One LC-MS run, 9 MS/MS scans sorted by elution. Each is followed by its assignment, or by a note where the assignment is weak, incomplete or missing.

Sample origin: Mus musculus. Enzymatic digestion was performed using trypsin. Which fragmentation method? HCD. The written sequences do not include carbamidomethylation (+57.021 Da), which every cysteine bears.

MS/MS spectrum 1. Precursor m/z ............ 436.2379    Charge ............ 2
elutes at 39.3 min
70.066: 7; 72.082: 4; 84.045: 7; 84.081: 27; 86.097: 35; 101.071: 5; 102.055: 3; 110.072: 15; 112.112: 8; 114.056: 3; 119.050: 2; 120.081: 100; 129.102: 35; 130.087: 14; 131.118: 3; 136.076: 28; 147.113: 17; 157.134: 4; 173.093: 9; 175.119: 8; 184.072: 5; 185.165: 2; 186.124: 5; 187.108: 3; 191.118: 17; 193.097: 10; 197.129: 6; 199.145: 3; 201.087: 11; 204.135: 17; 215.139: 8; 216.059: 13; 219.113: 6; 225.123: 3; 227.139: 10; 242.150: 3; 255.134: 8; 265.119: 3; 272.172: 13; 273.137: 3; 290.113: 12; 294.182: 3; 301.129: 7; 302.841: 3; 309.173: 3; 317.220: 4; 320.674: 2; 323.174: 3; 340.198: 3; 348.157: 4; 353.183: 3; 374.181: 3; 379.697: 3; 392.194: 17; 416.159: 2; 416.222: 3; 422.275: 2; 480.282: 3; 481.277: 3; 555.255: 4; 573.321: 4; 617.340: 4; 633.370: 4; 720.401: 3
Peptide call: [+26.0157]-IDHYLGK
Conf.: 85%
PTMs: an acetaldehyde adduct on the N-terminus | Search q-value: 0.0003 | Protein: Glucose-6-phosphate 1-dehydrogenase X (G6pdx, Q00612)
Peak annotations: 84.081 (immonium K-NH3) | 86.097 (immonium L/I) | 110.072 (immonium H) | 112.112 (a1) | 129.102 (y1-H2O) | 130.087 (y1-NH3) | 136.076 (immonium Y) | 147.113 (y1) | 186.124 (y2-H2O) | 187.108 (y2-NH3) | 204.135 (y2) | 227.139 (a2) | 255.134 (b2) | 309.173 (y5^2+) | 317.220 (y3) | 374.181 (b3-H2O) | 392.194 (b3) | 416.159 (internal-DHY) | 480.282 (y4) | 555.255 (b4) | 617.340 (y5)

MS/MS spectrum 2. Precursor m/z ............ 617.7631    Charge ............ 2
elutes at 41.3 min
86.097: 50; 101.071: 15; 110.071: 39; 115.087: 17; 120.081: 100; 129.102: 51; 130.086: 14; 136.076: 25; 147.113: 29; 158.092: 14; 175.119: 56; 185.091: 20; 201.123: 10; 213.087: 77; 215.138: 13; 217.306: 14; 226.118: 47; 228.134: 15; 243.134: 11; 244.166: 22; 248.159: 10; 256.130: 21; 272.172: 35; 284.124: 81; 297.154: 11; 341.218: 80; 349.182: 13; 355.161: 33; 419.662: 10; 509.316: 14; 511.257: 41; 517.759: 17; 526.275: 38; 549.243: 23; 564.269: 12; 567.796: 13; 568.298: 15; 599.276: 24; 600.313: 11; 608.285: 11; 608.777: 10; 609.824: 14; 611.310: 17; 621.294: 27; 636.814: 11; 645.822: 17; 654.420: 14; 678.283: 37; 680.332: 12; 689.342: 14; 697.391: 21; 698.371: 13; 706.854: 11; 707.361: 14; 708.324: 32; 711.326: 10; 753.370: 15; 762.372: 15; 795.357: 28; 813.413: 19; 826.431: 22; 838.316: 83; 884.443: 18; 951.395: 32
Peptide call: [+26.0157]-EGALCEENMR
Conf.: 90%
PTMs: an acetaldehyde adduct on the N-terminus | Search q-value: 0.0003 | Protein: Elongation factor 2 (Eef2, P58252)
Peak annotations: 86.097 (immonium L/I) | 158.092 (y1-NH3) | 175.119 (y1) | 185.091 (a2) | 213.087 (b2) | 256.130 (a3) | 284.124 (b3) | 419.662 (y6^2+) | 549.243 (y4) | 678.283 (y5) | 838.316 (y6) | 951.395 (y7)

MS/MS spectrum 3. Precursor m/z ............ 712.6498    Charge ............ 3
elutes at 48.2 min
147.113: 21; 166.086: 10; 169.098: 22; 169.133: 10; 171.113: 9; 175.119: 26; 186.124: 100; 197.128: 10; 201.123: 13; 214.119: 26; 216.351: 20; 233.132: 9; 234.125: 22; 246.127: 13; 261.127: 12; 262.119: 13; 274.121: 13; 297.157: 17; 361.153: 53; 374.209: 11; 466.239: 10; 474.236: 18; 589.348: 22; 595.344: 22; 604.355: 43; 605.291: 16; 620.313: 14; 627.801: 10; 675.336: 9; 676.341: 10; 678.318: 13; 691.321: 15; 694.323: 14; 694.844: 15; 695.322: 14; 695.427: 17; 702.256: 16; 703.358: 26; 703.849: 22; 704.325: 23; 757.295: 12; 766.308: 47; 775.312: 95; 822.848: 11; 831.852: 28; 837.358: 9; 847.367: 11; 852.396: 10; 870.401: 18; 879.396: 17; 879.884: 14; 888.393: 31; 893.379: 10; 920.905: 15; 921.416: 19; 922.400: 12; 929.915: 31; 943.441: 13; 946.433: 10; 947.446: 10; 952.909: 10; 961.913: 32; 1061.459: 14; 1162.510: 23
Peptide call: NVM[+15.9949]LLPVGSADDGAHSQNEK with a calcium ion in place of two protons (+37.947 Da) (unlocalised)
Conf.: 40%
Peak annotations: 147.113 (y1) | 169.133 (internal-PV-CO) | 186.124 (a2) | 197.128 (internal-PV) | 214.119 (b2) | 233.132 (internal-M[+15.9949]L-CO) | 261.127 (internal-M[+15.9949]L) | 297.157 (b3-CH4SO) | 361.153 (b3) | 374.209 (internal-M[+15.9949]LL) | 474.236 (b4) | 605.291 (y5) | 766.308 (y15-H2O^2+) | 775.312 (y15^2+) | 822.848 (y16-H2O^2+) | 831.852 (y16^2+) | 852.396 (y8-H2O) | 870.401 (y8) | 879.396 (y17-H2O^2+) | 879.884 (y17-NH3^2+) | 888.393 (y17^2+) | 929.915 (y18-CH4SO^2+) | 952.909 (y18-H2O^2+) | 961.913 (y18^2+)

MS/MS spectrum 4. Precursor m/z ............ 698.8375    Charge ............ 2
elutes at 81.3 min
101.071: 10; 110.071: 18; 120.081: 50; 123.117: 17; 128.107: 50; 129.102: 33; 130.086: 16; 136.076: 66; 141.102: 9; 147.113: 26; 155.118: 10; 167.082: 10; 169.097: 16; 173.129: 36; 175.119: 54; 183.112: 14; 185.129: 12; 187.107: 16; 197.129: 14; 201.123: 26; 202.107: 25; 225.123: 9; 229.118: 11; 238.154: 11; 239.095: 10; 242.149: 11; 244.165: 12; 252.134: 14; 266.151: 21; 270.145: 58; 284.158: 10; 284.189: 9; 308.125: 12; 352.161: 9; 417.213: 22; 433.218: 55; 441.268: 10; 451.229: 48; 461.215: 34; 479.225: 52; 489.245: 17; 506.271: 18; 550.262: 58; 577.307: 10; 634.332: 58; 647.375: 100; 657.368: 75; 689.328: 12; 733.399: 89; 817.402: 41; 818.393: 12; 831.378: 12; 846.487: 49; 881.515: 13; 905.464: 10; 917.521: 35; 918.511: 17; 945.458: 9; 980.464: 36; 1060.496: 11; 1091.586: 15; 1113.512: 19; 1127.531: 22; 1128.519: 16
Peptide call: [+42.0106]-INFYCPGSALGR
Conf.: 35%
Peak annotations: 120.081 (immonium F) | 128.107 (a1) | 136.076 (immonium Y) | 175.119 (y1) | 242.149 (a2) | 252.134 (b2-H2O) | 270.145 (b2) | 417.213 (b3) | 657.368 (y7) | 817.402 (y8) | 980.464 (y9) | 1127.531 (y10)

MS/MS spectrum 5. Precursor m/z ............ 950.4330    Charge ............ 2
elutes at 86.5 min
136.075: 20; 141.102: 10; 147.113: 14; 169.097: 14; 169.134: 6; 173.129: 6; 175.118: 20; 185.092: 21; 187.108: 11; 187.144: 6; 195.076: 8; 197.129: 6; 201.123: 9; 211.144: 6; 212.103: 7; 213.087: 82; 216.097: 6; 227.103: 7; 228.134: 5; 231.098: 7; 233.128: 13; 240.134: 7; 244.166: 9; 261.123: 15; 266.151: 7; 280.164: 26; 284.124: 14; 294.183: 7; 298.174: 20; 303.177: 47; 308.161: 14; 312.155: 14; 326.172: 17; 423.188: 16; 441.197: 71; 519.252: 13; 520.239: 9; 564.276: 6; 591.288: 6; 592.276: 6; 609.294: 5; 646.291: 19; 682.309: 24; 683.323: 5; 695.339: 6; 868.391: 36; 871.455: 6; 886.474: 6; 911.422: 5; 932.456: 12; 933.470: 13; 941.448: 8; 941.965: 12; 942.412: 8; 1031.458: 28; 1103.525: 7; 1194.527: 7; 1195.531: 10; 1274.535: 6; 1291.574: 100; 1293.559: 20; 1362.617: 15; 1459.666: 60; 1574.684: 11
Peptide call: [+26.0157]-EGIDPAPYYWYTDQR
Conf.: 80%
Peak annotations: 136.075 (immonium Y) | 141.102 (internal-PA-CO) | 169.097 (internal-PA) | 175.118 (y1) | 185.092 (a2) | 195.076 (b2-H2O) | 213.087 (b2) | 233.128 (internal-PY-CO) | 261.123 (internal-PY) | 266.151 (internal-PAP) | 284.124 (internal-DPA) | 298.174 (a3) | 303.177 (y2) | 308.161 (b3-H2O) | 326.172 (b3) | 423.188 (b4-H2O) | 441.197 (b4) | 519.252 (y4) | 520.239 (b5-H2O) | 592.276 (internal-PAPYY) | 609.294 (b6) | 646.291 (y9^2+) | 682.309 (y5) | 868.391 (y6) | 1031.458 (y7) | 1194.527 (y8) | 1274.535 (y9-NH3) | 1291.574 (y9) | 1362.617 (y10) | 1459.666 (y11) | 1574.684 (y12)

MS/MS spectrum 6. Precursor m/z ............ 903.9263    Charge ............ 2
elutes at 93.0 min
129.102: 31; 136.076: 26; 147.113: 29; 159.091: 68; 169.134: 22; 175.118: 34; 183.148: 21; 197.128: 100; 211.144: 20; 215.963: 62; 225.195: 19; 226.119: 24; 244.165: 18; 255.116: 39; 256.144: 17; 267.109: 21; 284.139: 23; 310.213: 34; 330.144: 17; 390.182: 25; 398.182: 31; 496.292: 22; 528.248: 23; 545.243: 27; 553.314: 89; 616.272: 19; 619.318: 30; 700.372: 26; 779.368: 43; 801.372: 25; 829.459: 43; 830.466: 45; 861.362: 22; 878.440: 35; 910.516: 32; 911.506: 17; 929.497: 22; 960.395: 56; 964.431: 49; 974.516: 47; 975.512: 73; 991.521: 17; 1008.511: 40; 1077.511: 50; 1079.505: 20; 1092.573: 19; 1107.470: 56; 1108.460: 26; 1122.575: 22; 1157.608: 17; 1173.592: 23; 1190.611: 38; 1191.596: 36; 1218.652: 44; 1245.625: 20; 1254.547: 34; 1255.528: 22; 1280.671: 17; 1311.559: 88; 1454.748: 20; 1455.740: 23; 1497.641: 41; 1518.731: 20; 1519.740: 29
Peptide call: [+26.0157]-LGIWGFFSTEDEHSR
Conf.: 85%
PTMs: an acetaldehyde adduct on the N-terminus | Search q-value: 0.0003 | Protein: Liver carboxylesterase 1 (Ces1, Q8VCC2)
Peak annotations: 159.091 (immonium W) | 169.134 (a2) | 175.118 (y1) | 197.128 (b2) | 310.213 (b3) | 496.292 (b4) | 528.248 (y4) | 553.314 (b5) | 960.395 (y8) | 1107.470 (y9) | 1254.547 (y10) | 1311.559 (y11) | 1497.641 (y12)

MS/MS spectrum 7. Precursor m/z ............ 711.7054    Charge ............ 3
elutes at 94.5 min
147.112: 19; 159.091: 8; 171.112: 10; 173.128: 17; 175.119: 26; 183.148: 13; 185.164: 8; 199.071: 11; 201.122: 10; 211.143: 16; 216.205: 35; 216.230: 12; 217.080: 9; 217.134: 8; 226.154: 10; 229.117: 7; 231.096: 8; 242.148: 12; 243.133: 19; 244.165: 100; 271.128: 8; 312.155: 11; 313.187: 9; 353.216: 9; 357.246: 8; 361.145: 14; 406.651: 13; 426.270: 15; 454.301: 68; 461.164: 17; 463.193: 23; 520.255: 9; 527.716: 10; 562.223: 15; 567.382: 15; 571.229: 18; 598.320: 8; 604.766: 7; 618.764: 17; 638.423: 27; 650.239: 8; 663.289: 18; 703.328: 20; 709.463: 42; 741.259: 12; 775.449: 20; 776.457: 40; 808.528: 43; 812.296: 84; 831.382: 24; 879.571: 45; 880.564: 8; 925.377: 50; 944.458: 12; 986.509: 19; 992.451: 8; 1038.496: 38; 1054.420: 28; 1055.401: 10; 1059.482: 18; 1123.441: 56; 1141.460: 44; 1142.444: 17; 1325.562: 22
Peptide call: RGTDECAIESIAVAAIPIPK, carrying a sodium ion in place of a proton (+21.982 Da) at an undetermined site
Conf.: 90%
Protein: Dipeptidyl peptidase 1 (Ctsc, P97821)
Peak annotations: 147.112 (y1) | 171.112 (internal-AV) | 173.128 (internal-SI-CO) | 183.148 (internal-IP-CO) | 199.071 (internal-ES-H2O) | 201.122 (internal-SI) | 211.143 (internal-IP) | 217.080 (internal-ES) | 226.154 (y2-H2O) | 242.148 (internal-AVA) | 243.133 (internal-IE) | 244.165 (y2) | 313.187 (internal-AVAA) | 353.216 (internal-AAIP) | 357.246 (y3) | 406.651 (b7^2+) | 454.301 (y4) | 463.193 (b8^2+) | 527.716 (b9^2+) | 562.223 (b10-H2O^2+) | 567.382 (y5) | 571.229 (b10^2+) | 618.764 (b11-H2O^2+) | 638.423 (y6) | 663.289 (b12^2+) | 709.463 (y7) | 741.259 (b6) | 808.528 (y8) | 812.296 (b7) | 879.571 (y9) | 925.377 (b8) | 1054.420 (b9) | 1123.441 (b10-H2O) | 1141.460 (b10) | 1325.562 (b12)

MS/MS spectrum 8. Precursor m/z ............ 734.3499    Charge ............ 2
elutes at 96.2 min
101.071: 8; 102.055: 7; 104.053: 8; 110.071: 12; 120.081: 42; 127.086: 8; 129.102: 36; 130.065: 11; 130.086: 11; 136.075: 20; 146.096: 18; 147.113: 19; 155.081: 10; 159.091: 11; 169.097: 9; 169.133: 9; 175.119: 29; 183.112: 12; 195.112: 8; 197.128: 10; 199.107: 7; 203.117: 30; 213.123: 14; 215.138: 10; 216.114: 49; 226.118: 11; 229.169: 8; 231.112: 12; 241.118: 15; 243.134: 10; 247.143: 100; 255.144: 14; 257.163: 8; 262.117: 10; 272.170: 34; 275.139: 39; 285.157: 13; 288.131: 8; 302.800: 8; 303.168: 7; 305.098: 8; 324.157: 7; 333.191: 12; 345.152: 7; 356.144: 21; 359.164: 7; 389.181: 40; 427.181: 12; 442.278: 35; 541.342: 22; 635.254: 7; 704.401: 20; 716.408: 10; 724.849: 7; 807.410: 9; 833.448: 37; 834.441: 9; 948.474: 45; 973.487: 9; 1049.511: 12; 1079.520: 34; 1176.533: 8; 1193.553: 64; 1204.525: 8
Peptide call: [+26.0157]-TFNMDEYVGLPR
Conf.: 60%
Peak annotations: 102.055 (immonium E) | 104.053 (immonium M) | 120.081 (immonium F) | 136.075 (immonium Y) | 175.119 (y1) | 247.143 (a2) | 255.144 (y2-NH3) | 262.117 (internal-FN) | 272.170 (y2) | 275.139 (b2) | 389.181 (b3) | 442.278 (y4) | 541.342 (y5) | 635.254 (b5) | 704.401 (y6) | 833.448 (y7) | 948.474 (y8) | 1079.520 (y9) | 1176.533 (y10-NH3) | 1193.553 (y10)

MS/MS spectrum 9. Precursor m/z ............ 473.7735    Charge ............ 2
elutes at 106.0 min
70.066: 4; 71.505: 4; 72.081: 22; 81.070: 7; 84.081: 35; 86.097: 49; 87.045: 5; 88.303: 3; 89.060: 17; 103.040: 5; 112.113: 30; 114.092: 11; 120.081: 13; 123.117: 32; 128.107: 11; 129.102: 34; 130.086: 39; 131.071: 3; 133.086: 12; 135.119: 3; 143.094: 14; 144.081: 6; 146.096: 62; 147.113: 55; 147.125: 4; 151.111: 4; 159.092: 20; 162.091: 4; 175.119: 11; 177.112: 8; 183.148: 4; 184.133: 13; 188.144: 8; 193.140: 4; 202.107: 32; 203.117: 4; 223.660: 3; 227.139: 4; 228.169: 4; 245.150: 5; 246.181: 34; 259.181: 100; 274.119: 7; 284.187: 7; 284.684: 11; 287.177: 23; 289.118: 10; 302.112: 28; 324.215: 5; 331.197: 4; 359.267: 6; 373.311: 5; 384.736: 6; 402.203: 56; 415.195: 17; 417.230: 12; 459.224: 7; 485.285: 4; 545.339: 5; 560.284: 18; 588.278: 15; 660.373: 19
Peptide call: [+26.0157]-LFDWIVK
Conf.: 90%
PTMs: an acetaldehyde adduct on the N-terminus | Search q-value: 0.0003 | Protein: Unconventional myosin-Ia (Myo1a, O88329)
Peak annotations: 72.081 (immonium V) | 84.081 (immonium K-NH3) | 86.097 (immonium L/I) | 112.113 (a1) | 120.081 (immonium F) | 129.102 (y1-H2O) | 130.086 (y1-NH3) | 147.113 (y1) | 159.092 (immonium W) | 228.169 (y2-H2O) | 246.181 (y2) | 259.181 (a2) | 274.119 (internal-DW-CO) | 287.177 (b2) | 302.112 (internal-DW) | 359.267 (y3) | 402.203 (b3) | 415.195 (internal-DWI) | 545.339 (y4) | 560.284 (a4) | 588.278 (b4) | 660.373 (y5)